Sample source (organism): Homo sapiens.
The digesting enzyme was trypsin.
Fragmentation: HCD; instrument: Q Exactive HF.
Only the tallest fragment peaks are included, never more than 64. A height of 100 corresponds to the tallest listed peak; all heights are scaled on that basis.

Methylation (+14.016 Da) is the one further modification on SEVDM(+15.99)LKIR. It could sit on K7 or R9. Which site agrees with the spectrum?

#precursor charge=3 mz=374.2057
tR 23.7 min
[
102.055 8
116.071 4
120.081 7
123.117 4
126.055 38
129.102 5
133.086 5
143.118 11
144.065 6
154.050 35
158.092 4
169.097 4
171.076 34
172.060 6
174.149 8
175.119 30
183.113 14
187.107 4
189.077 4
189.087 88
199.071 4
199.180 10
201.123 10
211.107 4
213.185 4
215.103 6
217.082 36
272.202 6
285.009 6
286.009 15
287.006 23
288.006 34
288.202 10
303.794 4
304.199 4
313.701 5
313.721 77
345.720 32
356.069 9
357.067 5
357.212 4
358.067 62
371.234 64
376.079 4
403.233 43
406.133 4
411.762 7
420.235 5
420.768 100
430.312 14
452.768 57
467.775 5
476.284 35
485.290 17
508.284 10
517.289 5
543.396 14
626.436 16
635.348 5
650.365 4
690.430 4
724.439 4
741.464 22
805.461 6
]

SEVDM(+15.99)LK(+14.02)IR, modified at K7. When tested against y1 at 175.119 and y2 at 288.202, the placement at K7 holds and the placement at R9 does not.

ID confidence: good
Fragment matches: y1 175.119, y2 288.202, y3 430.312, y4 543.396, y4^2 272.202, y5 690.430, y5^2 345.720, y6 805.461, y6^2 403.233, y7^2 452.768, y8^2 517.289, b2 217.082, y1-NH3 158.092, y5-CH4SO 626.436, y5-CH4SO^2 313.721, y6-CH4SO 741.464, y6-CH4SO^2 371.234, y7-CH4SO^2 420.768, y8-CH4SO^2 485.290, y8-H2O^2 508.284, b2-H2O 199.071, a2 189.087, imm E 102.055